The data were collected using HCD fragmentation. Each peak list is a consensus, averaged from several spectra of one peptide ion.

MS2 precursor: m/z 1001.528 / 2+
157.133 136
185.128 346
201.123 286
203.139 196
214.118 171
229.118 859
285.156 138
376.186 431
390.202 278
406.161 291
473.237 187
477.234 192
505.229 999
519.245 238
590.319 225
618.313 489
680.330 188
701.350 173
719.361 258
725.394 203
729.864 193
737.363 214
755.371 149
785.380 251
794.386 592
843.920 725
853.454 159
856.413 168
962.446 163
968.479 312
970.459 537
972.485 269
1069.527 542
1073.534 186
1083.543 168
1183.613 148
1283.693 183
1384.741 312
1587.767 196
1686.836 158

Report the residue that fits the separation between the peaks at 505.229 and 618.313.
A residue mass of 113.084, that of leucine or isoleucine (L/I), matches the observed gap of 113.084.

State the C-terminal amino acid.
Leucine or isoleucine (L/I).

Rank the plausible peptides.
1. VEFEITN[+0.9840]GAKGPSAANVIAL 98%

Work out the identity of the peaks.
505.229 b4, 229.118 b2, 843.920 b17++, 794.386 b16++, 618.313 b5, 376.186 b3, 185.128 y2-H2O, 1384.741 y15, 406.161 int(EFE), 201.123 a2, 390.202 int(FEI), 719.361 b6, 785.380 b16-H2O++, 519.245 int(EFEI), 590.319 a5, 737.363 b15++, 1587.767 b16, 203.139 y2, 477.234 a4, 1283.693 y14, 701.350 b6-H2O, 214.118 int(NV), 962.446 b9, 1686.836 b17, 285.156 int(ANV)